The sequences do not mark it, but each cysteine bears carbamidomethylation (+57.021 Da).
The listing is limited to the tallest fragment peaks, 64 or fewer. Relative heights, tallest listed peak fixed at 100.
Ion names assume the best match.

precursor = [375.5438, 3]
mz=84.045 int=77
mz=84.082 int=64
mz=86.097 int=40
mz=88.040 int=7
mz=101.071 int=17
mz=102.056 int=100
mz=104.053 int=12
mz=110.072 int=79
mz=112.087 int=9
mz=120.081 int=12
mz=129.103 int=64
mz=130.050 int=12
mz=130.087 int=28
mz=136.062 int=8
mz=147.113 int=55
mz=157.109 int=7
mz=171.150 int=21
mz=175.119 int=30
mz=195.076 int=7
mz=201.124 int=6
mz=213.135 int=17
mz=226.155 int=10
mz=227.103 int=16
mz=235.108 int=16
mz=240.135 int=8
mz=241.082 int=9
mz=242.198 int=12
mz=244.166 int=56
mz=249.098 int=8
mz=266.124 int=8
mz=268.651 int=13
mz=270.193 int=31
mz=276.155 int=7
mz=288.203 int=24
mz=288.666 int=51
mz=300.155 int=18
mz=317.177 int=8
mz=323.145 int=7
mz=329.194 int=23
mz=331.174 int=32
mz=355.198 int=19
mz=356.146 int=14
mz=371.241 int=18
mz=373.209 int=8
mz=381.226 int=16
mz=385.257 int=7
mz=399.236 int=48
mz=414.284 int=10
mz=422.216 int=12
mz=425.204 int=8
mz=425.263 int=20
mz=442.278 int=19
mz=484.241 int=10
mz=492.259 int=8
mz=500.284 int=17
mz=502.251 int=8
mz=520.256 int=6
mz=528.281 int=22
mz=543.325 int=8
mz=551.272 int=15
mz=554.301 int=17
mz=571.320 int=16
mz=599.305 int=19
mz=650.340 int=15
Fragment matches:
y1: 175.119
y2: 288.203
y3: 425.263
y3²⁺: 213.135
y4: 554.301
b3: 329.194
b4: 442.278
b5: 571.320
y1-H2O: 157.109
y4-H2O²⁺: 268.651
a4: 414.284
a5: 543.325
immonium E-H2O: 84.045
immonium L/I: 86.097
immonium E: 102.056
immonium H: 110.072
immonium R-NH3: 112.087
Suggested sequence: RATLEEHLR
ID confidence: high, 99%
Mods: none; Formula: C47H81N17O15; Source protein: Centrosomal protein of 170 kDa (CEP170, Q5SW79); Taxon: Homo sapiens
Likely interfering peptide: RLEEPEEPK [z=3] - y1 147.113, y2 244.166, b2 270.193, y3 373.209, b3 399.236, y4 502.251, b4 528.281, y5 599.305

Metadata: The sample originates from Homo sapiens. Sample conditions: time: 7 h; method: label-free. The proteins were cleaved with trypsin. Fragmentation mode: HCD.